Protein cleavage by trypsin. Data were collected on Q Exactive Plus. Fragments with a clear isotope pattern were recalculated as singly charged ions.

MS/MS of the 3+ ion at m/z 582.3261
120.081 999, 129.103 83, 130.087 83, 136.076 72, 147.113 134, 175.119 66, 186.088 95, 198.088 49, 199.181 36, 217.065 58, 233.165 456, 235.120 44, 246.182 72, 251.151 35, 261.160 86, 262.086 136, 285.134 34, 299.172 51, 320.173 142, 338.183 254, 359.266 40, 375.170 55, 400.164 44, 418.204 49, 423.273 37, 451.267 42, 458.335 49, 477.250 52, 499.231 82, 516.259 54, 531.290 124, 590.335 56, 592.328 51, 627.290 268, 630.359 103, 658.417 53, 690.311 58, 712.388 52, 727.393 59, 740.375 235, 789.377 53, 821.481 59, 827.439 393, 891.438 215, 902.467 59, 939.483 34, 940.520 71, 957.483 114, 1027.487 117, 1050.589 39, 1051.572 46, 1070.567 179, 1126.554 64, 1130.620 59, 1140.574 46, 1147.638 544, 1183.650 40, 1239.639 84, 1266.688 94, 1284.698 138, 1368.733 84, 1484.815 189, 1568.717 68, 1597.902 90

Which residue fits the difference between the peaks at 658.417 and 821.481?
Delta = 163.064; match: tyrosine (Y) (residue mass 163.063).

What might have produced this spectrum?
FLSLHPTQYAEVLVK
Conf.: secure

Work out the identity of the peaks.
| m/z | ion |
|---|---|
| 147.113 | y1 |
| 246.182 | y2 |
| 359.266 | y3 |
| 458.335 | y4 |
| 658.417 | y6 |
| 821.481 | y7 |
| 1050.589 | y9 |
| 1147.638 | y10 |
| 1284.698 | y11 |
| 1484.815 | y13 |
| 1597.902 | y14 |
| 261.160 | b2 |
| 129.103 | y1-H2O |
| 130.087 | y1-NH3 |
| 1130.620 | y10-NH3 |
| 1266.688 | y11-H2O |
| 233.165 | a2 |
| 235.120 | int(HP) |
| 251.151 | int(LH) |
| 320.173 | int(SLH-H2O) |
| 338.183 | int(SLH) |
| 451.267 | int(LSLH) |
| 690.311 | int(PTQYAE) |
| 120.081 | imm. F |
| 136.076 | imm. Y |